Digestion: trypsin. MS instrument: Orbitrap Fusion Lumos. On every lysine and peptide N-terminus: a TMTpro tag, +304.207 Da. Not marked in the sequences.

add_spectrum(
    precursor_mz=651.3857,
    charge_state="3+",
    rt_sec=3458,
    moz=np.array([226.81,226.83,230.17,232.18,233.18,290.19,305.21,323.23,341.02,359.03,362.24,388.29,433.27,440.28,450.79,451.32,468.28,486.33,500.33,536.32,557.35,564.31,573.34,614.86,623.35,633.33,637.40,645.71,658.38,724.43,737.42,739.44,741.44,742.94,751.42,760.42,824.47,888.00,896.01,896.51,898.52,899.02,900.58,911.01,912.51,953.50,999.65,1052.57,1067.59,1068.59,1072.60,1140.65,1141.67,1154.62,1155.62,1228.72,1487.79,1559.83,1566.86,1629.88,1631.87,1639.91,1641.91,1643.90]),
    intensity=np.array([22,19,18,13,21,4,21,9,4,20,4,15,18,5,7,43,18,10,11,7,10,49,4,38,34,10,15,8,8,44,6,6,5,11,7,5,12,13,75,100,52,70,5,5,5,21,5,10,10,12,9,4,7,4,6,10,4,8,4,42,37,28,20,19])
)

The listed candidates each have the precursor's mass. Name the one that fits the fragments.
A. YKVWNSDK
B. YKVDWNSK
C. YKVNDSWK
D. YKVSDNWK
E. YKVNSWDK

It is C, YKVNDSWK.

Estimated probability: 99%
Explained peaks: y3 (724.43); y1 (451.32); b5^2+ (614.86); intact tag (305.21); y5 (953.50); b1 (468.28); y2 (637.40); b3^2+ (500.33); y7^2+ (742.94); b4^2+ (557.35); b5 (1228.72); y6 (1052.57); parent-17^3+ (645.71); b6^2+ (658.38); b7^2+ (751.42); b2^2+ (450.79); b3 (999.65); a1 (440.28); b2 (900.58)